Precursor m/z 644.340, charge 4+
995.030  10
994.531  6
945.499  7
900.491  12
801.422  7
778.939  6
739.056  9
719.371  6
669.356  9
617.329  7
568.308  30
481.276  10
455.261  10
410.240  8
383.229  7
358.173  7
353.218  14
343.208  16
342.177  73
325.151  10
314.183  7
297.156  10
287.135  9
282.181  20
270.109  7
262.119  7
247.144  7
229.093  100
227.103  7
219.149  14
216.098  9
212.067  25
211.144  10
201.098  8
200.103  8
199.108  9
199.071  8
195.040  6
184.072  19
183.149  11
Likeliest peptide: VFNPEFLNRIDDTIVFHQLEK
Conf.: about even
Precursor neutral mass: 2573.331 Da
What each peak is: 219.15 is a2 | 247.14 is b2 | 801.42 is y6 | 900.49 is y7 | 994.53 is y16++ | 995.03 is y16++ 13C

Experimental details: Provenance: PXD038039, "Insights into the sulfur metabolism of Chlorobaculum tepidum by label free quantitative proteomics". Taxonomy: Chlorobaculum tepidum TLS. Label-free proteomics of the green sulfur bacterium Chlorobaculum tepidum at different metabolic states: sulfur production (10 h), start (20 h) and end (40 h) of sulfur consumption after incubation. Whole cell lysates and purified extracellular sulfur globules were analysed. The sample: material: whole cell lysate; time: 40 hours post incubation. Protease used: trypsin. The spectra were recorded with HCD fragmentation.